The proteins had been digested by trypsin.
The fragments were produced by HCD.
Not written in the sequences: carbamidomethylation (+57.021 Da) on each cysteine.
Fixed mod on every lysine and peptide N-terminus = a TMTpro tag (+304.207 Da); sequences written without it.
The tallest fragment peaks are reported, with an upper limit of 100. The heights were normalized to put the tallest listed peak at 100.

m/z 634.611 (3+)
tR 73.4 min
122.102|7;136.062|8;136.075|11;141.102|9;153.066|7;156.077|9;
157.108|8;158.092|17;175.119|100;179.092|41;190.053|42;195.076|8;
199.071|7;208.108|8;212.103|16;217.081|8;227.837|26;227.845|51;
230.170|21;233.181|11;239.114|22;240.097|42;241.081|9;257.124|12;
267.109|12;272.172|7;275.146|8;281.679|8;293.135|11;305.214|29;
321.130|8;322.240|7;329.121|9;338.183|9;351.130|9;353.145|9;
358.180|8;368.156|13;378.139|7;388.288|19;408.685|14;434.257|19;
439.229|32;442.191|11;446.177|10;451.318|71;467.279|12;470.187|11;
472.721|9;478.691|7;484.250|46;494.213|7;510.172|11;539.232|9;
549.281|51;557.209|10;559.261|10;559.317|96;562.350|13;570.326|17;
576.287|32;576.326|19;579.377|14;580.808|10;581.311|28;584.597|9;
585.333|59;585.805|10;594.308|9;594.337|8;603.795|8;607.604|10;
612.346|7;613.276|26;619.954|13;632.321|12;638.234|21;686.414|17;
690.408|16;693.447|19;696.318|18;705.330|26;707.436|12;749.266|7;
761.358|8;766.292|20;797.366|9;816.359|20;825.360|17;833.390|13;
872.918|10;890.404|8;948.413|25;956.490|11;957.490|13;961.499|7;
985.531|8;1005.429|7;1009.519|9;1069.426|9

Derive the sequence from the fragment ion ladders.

Precursor (3+) at m/z 634.611: neutral mass 1900.811 Da.

y ions read from the C-terminal end; the starting point is water plus a proton (19.018):
y1 175.119: +156.101 = R
y2 338.183: +163.064 = Y
y3 439.229: +101.046 = T
y4 576.287: +137.058 = H
y5 705.330: +129.043 = E
y6 833.390: +128.060 = Q
y7 948.413: +115.023 = D
Difference between MH+ and the last y ion: 953.41 = a stretch that the mass alone does not identify

b series, reading in from the N-terminus, initial value a proton (1.007):
b1 434.257: +433.250 = E with the terminal +304.21
b2 549.281: +115.024 = D
b3 696.318: +147.037 = M(+15.99)
b4 825.360: +129.042 = E
b6 1069.426: +244.066 = maybe D + E; order not shown

The complement of y 948.413 lies 129.05 from b 825.360: E

Result: EDM[+15.9949]EEDQEHTYR, 1900.807 Da (calculated).

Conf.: 99%
Matched peaks: 136.075 (immonium Y), 157.108 (y1-H2O), 158.092 (y1-NH3), 175.119 (y1), 305.214 (cleaved tag), 338.183 (y2), 368.156 (internal EHT), 408.685 (y6-NH3++), 434.257 (b1), 439.229 (y3), 539.232 (y8++), 549.281 (b2), 559.261 (y4-NH3), 576.287 (y4), 613.276 (precursor-CH4SO+++), 632.321 (b3-CH4SO), 696.318 (b3), 705.330 (y5), 761.358 (b4-CH4SO), 797.366 (a4), 816.359 (y6-NH3), 825.360 (b4), 833.390 (y6), 890.404 (b5-CH4SO), 948.413 (y7), 1005.429 (b6-CH4SO), 1069.426 (b6)